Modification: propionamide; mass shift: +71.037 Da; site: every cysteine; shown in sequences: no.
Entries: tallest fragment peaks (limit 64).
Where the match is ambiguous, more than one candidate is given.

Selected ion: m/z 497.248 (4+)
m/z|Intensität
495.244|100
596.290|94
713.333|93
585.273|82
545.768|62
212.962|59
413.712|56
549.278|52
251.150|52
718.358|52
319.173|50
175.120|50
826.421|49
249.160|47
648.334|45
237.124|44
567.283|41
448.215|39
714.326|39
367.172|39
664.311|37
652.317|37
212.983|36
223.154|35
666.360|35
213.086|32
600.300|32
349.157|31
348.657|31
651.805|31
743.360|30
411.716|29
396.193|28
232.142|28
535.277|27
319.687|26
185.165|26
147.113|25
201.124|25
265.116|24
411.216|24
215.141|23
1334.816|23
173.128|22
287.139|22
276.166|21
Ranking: {"TQHLSVETTYLQHESGR": "99%"}
Mods: none; Monoisotopic mass: 1984.9603 Da; Matched intensity: 63%; Backbone bonds with an ion: 13 of 16; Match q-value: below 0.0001; Precursor neutral mass: 1984.963 Da
Interpreted peaks:
173.128	internal LS-28
175.120	y1
201.124	internal LS
213.086	b2-17
223.154	internal HL-28
232.142	y2
237.124	internal TY-28
251.150	internal HL
265.116	internal TY
319.173	y3
348.657	y6-17^2
349.157	b3-18
367.172	b3
413.712	y7^2
448.215	y4
495.244	y8^2
545.768	y9^2
549.278	b5-18
567.283	b5
585.273	y5
596.290	y10^2
651.805	y11-18^2
666.360	b6
713.333	y6
826.421	y7

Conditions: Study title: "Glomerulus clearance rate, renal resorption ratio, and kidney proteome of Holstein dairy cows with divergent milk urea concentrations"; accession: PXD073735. Derived from Bos taurus. The sample: strain: German Holstein; material: kidney cortex and medulla; medium: total mixed ration, 15% crude protein. Enzyme used for proteolysis: trypsin. The experiment used Q Exactive HF as its mass spectrometer.